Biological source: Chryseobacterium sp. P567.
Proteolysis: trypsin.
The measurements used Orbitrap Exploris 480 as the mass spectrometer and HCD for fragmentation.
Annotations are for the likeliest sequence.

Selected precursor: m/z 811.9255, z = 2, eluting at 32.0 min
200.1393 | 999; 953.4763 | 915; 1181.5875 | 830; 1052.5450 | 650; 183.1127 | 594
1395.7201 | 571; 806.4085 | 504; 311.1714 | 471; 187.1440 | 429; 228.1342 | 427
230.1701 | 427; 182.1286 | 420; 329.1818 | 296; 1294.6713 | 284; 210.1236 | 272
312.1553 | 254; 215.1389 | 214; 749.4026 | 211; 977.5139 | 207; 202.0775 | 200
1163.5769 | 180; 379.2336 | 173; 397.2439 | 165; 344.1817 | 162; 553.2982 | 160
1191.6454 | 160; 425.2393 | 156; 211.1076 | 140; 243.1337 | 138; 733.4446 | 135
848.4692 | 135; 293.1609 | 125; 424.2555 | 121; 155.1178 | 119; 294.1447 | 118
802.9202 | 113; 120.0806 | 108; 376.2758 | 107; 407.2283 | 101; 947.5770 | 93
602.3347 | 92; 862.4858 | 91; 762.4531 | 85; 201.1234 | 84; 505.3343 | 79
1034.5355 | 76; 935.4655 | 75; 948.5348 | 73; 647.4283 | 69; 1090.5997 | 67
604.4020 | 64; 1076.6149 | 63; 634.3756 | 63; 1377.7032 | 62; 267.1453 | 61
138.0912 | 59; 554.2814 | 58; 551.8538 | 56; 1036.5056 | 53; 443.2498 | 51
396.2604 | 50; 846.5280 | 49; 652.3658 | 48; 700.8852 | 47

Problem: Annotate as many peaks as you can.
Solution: {"y_5": 806.4085, "y_6": 953.4763, "y_7": 1052.5450, "y_8": 1181.5875, "y_9": 1294.6713, "y_10": 1395.7201, "b_2": 228.1342, "b_3": 329.1818, "y_6-H2O": 935.4655, "y_7-H2O": 1034.5355, "y_8-H2O": 1163.5769, "y_10-H2O": 1377.7032, "b_2-H2O": 210.1236, "b_2-NH3": 211.1076, "b_3-H2O": 311.1714, "b_3-NH3": 312.1553, "b_4-H2O": 424.2555, "b_4-NH3": 425.2393, "b_5-H2O": 553.2982, "b_5-NH3": 554.2814, "b_10-H2O++": 700.8852, "a_2": 200.1393, "parent-H2O++": 802.9202, "internal VT-H2O": 183.1127, "internal TI-CO": 187.1440, "internal VT": 201.1234, "internal TI": 215.1389, "internal IE": 243.1337, "internal TIE": 344.1817, "internal VTIE": 443.2498, "internal FK(tmt)": 505.3343, "internal K(tmt)ED": 602.3347, "internal VFK(tmt)": 604.4020, "internal FK(tmt)E": 634.3756, "internal EVFK(tmt)": 733.4446, "internal FK(tmt)ED": 749.4026, "immonium F": 120.0806, "whole tag": 230.1701}

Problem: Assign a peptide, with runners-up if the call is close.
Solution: QVTIEVFK(tmt)EDGE
Confidence: confident, 99%

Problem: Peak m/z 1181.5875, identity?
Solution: The peak at m/z 1181.5875 is assigned to y_8, which represents the last 8 residues (EVFKEDGE), charge 1+.

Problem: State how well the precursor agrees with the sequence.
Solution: Error -2.3 ppm vs. calculated m/z 811.9274.

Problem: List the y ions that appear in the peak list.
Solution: y5, y6, y7, y8, y9 and y10.